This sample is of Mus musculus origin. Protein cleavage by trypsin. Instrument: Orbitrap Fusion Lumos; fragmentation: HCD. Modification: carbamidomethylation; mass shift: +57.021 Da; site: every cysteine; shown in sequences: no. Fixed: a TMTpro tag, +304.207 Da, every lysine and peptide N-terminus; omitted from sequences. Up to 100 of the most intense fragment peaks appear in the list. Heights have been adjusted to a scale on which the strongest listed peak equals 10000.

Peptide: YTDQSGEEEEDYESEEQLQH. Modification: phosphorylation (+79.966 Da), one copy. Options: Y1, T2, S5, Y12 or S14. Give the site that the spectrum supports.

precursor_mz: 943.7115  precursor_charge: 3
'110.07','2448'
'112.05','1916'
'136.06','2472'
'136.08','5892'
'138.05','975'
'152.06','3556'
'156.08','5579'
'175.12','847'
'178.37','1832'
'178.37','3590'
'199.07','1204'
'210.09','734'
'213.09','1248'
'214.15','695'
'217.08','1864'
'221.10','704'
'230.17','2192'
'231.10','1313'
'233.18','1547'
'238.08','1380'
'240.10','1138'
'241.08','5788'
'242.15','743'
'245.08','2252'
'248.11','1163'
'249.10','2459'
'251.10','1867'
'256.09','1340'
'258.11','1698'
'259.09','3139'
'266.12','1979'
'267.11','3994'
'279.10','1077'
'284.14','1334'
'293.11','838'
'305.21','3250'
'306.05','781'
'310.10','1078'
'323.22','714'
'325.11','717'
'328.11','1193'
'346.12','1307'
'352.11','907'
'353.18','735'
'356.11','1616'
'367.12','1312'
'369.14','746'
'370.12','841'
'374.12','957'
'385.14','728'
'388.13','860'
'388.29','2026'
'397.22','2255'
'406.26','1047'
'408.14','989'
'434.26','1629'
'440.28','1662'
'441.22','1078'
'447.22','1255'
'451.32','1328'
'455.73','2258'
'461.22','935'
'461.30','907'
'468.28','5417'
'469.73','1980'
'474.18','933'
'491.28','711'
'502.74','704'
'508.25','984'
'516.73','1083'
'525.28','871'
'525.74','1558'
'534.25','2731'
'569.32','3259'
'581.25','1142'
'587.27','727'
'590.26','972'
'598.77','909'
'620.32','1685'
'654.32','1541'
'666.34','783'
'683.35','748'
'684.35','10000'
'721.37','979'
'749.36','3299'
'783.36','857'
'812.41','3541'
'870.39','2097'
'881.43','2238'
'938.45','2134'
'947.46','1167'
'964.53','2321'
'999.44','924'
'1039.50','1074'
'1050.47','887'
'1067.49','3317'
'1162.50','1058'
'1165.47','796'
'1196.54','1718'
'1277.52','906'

The answer is S5, corresponding to YTDQS[Phospho]GEEEEDYESEEQLQH. Fits S5, not T2: b2 at 569.32, b3 at 684.35 and b4 at 812.41. What is seen for b1 at 468.28, b3 at 684.35 and b4 at 812.41 fits S5 and does not fit Y1. Take y9 at 1162.50, b7 at 1165.47 and y10 at 1277.52: this evidence fits S5 and not Y12.

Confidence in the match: almost certain
Ions assigned:
- 110.07: immonium H
- 136.08: immonium Y
- 156.08: y1
- 266.12: y2-18
- 267.11: y2-17
- 284.14: y2
- 305.21: cleaved tag
- 328.11: ESE-18 internal
- 346.12: ESE internal
- 356.11: EED-18 internal
- 370.12: EEE-18 internal
- 374.12: EED internal
- 388.13: EEE internal
- 397.22: y3
- 408.14: EDY internal
- 440.28: a1
- 468.28: b1
- 474.18: SEEQ internal
- 508.25: y4-17
- 525.28: y4
- 569.32: b2
- 654.32: y5
- 666.34: b3-18
- 684.35: b3
- 783.36: y6
- 812.41: b4
- 870.39: y7
- 881.43: b5-98
- 938.45: b6-98
- 999.44: y8
- 1067.49: b7-98
- 1162.50: y9
- 1165.47: b7
- 1196.54: b8-98
- 1277.52: y10